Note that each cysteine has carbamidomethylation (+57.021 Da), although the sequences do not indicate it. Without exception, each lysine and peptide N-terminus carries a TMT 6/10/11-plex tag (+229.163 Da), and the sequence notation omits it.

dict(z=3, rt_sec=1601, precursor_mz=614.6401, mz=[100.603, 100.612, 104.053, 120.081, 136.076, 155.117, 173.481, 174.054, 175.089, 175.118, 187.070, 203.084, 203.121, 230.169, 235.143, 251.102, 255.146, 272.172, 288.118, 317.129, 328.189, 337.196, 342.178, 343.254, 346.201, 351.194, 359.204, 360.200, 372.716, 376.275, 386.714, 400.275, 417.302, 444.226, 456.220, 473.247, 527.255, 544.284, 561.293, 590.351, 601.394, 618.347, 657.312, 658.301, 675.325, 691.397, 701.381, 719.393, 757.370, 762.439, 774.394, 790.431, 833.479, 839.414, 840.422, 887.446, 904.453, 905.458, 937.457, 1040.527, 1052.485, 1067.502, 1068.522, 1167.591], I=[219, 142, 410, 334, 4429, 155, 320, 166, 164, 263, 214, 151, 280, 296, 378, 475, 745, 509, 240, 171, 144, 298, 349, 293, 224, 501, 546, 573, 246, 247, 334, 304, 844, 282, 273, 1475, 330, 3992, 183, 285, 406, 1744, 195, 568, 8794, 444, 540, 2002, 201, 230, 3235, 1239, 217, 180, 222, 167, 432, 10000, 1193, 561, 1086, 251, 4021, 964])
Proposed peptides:
1. LGW(diox)TADYVMANSPR (confidence 90%)
Mods: dioxidation on W3
Monoisotopic mass: 1840.8981 Da
Intensity explained: 87%
Cleavages seen: 13 of 13
Organism: Chlamydomonas reinhardtii
Measured neutral mass: 1840.898 Da
Order not shown by the fragments: none
Peak identities:
- 175.118: y1
- 272.172: y2
- 359.204: y3
- 473.247: y4
- 544.284: y5
- 675.325: y6
- 774.394: y7
- 937.457: y8
- 1052.485: y9
- 343.254: b1
- 400.275: b2
- 618.347: b3
- 719.393: b4
- 790.431: b5
- 905.458: b6
- 1068.522: b7
- 1167.591: b8
- 255.146: y2-NH3
- 342.178: y3-NH3
- 456.220: y4-NH3
- 527.255: y5-NH3
- 657.312: y6-H2O
- 658.301: y6-NH3
- 757.370: y7-NH3
- 701.381: b4-H2O
- 887.446: b6-H2O
- 590.351: a3
- 691.397: a4
- 762.439: a5
- 1040.527: a7
- 175.089: int MA-CO
- 187.070: int AD
- 203.084: int MA
- 288.118: int TAD
- 317.129: int MAN
- 104.053: Imm-M
- 136.076: Imm-Y
- 230.169: whole tag

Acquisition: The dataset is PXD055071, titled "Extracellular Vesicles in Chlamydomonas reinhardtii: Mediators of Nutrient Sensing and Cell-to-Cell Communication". Source organism: Chlamydomonas reinhardtii. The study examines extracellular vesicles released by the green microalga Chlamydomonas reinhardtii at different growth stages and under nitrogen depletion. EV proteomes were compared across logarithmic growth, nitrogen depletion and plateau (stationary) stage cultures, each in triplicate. Sample details: material: extracellular vesicles from culture medium. The digesting enzyme was trypsin. Fragmentation: HCD; instrument: Orbitrap Fusion.